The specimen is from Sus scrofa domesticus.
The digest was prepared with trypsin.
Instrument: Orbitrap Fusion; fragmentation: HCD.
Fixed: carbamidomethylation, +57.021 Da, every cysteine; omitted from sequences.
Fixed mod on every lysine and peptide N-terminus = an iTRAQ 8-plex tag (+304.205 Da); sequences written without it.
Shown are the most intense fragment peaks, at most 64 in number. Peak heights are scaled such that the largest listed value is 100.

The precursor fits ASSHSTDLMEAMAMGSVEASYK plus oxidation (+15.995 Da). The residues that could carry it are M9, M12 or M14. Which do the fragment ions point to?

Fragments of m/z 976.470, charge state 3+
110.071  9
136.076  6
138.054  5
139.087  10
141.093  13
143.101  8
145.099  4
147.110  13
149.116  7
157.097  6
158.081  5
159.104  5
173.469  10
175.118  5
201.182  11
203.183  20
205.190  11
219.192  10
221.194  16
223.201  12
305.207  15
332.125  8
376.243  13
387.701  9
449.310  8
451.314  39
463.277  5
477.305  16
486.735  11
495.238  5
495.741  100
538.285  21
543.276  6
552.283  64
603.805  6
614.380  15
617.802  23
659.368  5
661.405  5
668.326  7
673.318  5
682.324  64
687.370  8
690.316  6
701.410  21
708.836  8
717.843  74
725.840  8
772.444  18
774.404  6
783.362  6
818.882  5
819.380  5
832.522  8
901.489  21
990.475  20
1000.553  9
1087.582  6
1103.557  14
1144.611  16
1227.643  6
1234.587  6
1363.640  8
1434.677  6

Agreement with b(12)²⁺ at 783.362 and b(13)²⁺ at 818.882 is found for M14 but not for M12. Fits M14, not M9: b(9)²⁺ at 617.802, b(10)²⁺ at 682.324 and b(11)²⁺ at 717.843. The modification resides on M14; written in full, ASSHSTDLMEAMAM[Oxidation]GSVEASYK.

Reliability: firm, 98%
Peak identities: 110.071 [imm(H)], 136.076 [imm(Y)], 332.125 [int. MEA], 387.701 [b(5)²⁺], 451.314 [y(1)], 463.277 [b(2)], 486.735 [b(7)-H2O²⁺], 495.741 [b(7)²⁺], 543.276 [b(8)-H2O²⁺], 552.283 [b(8)²⁺], 614.380 [y(2)], 617.802 [b(9)²⁺], 673.318 [b(10)-H2O²⁺], 682.324 [b(10)²⁺], 687.370 [b(4)], 701.410 [y(3)], 708.836 [b(11)-H2O²⁺], 717.843 [b(11)²⁺], 772.444 [y(4)], 774.404 [b(5)], 783.362 [b(12)²⁺], 818.882 [b(13)²⁺], 819.380 [b(13)²⁺ iso1], 901.489 [y(5)], 990.475 [b(7)], 1000.553 [y(6)], 1087.582 [y(7)], 1103.557 [b(8)], 1144.611 [y(8)], 1227.643 [y(9)-CH4SO], 1234.587 [b(9)], 1363.640 [b(10)], 1434.677 [b(11)]